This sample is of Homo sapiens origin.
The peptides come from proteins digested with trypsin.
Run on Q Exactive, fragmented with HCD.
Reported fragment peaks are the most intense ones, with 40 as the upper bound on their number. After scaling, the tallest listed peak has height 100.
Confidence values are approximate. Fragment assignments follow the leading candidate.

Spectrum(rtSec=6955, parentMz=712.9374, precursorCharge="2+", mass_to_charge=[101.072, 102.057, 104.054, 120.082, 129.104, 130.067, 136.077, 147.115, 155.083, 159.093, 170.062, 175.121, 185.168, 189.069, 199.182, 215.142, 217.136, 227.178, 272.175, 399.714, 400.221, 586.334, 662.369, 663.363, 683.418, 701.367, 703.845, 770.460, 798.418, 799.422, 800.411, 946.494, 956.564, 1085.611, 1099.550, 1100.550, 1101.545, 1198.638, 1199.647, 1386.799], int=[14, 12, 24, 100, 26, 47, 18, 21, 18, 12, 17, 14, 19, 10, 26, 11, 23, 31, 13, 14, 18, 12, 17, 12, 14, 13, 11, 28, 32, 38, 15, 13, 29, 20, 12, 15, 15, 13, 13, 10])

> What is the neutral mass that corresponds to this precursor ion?
1423.860 Da = 2 × (m/z − 1.00728).

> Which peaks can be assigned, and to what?
mz,ion
175.121,y1+ +R
272.175,y2+ +P
770.460,y7+
956.564,y9+ +SV
1085.611,y10+ +E
227.178,b2+ +LL
199.182,a2+
101.072,imm Q
102.057,imm E

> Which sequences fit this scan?
LLLESVSGLLQPR (99%)